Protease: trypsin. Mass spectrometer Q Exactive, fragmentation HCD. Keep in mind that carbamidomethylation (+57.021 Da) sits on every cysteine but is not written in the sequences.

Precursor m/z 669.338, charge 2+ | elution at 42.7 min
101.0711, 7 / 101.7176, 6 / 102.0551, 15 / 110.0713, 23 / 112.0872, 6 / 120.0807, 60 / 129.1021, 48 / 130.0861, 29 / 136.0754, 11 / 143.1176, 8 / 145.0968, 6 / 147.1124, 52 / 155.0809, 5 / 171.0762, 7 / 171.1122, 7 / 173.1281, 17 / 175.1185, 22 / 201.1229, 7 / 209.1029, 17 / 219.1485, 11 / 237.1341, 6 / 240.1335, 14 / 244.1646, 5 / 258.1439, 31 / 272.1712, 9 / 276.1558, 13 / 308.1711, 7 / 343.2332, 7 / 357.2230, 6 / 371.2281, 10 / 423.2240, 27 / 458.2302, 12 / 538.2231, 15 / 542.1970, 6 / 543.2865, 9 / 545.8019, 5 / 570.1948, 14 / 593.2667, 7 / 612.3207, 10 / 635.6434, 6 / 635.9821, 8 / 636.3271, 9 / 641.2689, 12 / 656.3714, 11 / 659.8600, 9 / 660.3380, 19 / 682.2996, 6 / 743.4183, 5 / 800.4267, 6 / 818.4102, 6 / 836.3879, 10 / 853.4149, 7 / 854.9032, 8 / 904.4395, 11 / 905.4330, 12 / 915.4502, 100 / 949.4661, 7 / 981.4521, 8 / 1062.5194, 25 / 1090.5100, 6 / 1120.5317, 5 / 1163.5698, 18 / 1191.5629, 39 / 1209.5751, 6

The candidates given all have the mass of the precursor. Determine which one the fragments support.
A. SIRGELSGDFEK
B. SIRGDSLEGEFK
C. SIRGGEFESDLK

Option A: SIRGELSGDFEK. Matches (b and y ions) = 14 for A, 8 for B and 5 for C.

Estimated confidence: 0.99
Interpreted peaks: imm. E (102.0551), imm. R-17 (112.0872), imm. F (120.0807), y1-18 (129.1021), y1-17 (130.0861), y1 (147.1124), a2 (173.1281), b2 (201.1229), y2-18 (258.1439), y2 (276.1558), b3 (357.2230), y3 (423.2240), b9^2 (458.2302), b5 (543.2865), b6 (656.3714), precursor-18^2 (660.3380), y6 (682.2996), b8 (800.4267), b9 (915.4502), y9 (981.4521), b10 (1062.5194), y10-17 (1120.5317), a11 (1163.5698), b11 (1191.5629)